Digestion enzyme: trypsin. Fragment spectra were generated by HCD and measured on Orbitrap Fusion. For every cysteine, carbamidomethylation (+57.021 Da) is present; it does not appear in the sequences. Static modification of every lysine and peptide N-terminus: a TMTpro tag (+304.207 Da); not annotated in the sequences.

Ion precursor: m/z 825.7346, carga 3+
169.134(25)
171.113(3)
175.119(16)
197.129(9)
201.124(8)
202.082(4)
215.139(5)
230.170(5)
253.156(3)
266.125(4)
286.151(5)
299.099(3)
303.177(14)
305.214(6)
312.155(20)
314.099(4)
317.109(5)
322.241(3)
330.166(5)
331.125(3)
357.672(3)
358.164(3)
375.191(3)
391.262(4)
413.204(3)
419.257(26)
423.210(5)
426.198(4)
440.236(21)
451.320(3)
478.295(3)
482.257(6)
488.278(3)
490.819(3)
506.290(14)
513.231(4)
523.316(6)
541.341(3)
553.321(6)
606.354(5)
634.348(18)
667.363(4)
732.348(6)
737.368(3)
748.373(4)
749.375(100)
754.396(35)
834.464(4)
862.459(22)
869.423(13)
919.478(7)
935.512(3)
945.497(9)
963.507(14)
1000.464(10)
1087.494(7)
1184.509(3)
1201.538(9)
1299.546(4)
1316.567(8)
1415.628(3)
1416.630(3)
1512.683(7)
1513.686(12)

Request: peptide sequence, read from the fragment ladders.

Precursor m/z = 825.7346, charge = 3+, neutral mass = 2474.182 Da.

Stepping through the y ions from the C-terminus, beginning from water plus a proton (19.018):
y1 175.119: +156.101 = R
y2 303.177: +128.058 = Q
y3 440.236: +137.059 = H
y4 553.321: +113.085 = L/I
y5 667.363: +114.042 = N
y6 754.396: +87.033 = S
y7 869.423: +115.027 = D
y8 1000.464: +131.041 = M
y9 1087.494: +87.030 = S
y10 1201.538: +114.044 = N
y11 1316.567: +115.029 = D
y12 1415.628: +99.061 = V
y13 1512.683: +97.055 = P
Last y -> MH+ (whole peptide): 962.51 = an unread stretch

b ladder, read from the N-terminal end, beginning with a proton (1.007):
b1 419.257: +418.250 = N with the terminal +304.21
b2 506.290: +87.033 = S
b3 634.348: +128.058 = Q
b4 749.375: +115.027 = D
b5 862.459: +113.084 = L/I
b6 963.507: +101.048 = T

Answer: the peptide is NSQDITPVDNSMDSNIHQR, with calculated mass 2474.178 Da. The masses do not tell L from I, so that choice is not read from the ladders.

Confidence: 0.99
Annotation: 749.375: b4+ | 754.396: y6+ | 419.257: b1+ | 169.134: internal-PV-CO | 862.459: b5+ | 440.236: y3+ | 312.155: internal-PVD | 634.348: b3+ | 175.119: y1+ | 303.177: y2+ | 506.290: b2+ | 963.507: b6+ | 869.423: y7+ | 1513.686: y13+ M+1 | 1000.464: y8+ | 1201.538: y10+ | 197.129: internal-PV | 945.497: b6-H2O+ | 1316.567: y11+ | 1087.494: y9+ | 1512.683: y13+ | 305.214: intact tag | 553.321: y4+ | 732.348: b4-NH3+ | 330.166: internal-DIT | 215.139: internal-IT | 606.354: a3+ | 423.210: y3-NH3+ | 286.151: y2-NH3+ | 317.109: internal-DNS | 513.231: internal-PVDNS | 1299.546: y11-NH3+ | 426.198: internal-PVDN | 266.125: internal-HQ | 667.363: y5+ | 391.262: a1+ | 834.464: a5+ | 202.082: internal-NS | 737.368: y6-NH3+ | 299.099: internal-DNS-H2O | 1416.630: y12+ M+1 | 331.125: internal-SQD | 413.204: internal-TPVD | 478.295: a2+ | 488.278: b2-H2O+ | 1415.628: y12+ | 1184.509: y10-NH3+ | 935.512: a6+